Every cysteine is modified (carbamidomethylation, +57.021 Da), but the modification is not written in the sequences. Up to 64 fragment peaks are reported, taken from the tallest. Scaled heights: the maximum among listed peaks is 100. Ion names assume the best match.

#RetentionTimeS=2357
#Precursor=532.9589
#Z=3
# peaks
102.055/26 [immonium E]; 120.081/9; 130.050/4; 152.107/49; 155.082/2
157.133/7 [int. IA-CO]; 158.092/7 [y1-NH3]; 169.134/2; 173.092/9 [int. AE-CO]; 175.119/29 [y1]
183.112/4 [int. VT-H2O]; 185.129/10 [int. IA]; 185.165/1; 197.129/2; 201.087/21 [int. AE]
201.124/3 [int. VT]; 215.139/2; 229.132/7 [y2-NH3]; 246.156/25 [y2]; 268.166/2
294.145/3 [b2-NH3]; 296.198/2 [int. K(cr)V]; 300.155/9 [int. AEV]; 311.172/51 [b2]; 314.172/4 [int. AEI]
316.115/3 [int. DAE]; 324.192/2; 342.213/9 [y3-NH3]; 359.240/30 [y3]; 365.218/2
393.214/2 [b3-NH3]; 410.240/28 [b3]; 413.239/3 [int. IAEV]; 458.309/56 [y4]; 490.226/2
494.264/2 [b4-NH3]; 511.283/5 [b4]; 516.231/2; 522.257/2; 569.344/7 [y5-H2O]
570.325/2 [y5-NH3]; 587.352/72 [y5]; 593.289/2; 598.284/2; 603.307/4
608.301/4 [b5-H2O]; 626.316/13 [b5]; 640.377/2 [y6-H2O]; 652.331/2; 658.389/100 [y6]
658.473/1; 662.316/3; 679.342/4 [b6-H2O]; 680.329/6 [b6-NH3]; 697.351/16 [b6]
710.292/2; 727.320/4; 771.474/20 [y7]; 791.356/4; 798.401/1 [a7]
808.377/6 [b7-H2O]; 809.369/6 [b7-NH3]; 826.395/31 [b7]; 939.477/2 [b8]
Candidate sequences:
1. NK(cr)VTDAEIAEVLAR (very strong, 99%)
Modifications: crotonylation on K2 | Molecular formula: C69H117N19O24 | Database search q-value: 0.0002 | Protein: Chaperone protein ClpB (clpB, P63285) | Neutral mass: 1595.855 Da

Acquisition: The biological source of the sample is Escherichia coli. Whole-cell protein digested with trypsin; crotonyl-lysine peptides enriched with anti-crotonyl resin; nanoLC on a 15 cm C18 column with a 40 min gradient; NSI Q Exactive Plus MS/MS. Sample conditions: material: whole-cell protein; genotype: wild type; extract: crotonyl-lysine peptide enrichment. Proteins were cut into peptides with trypsin. Spectra were acquired by HCD fragmentation.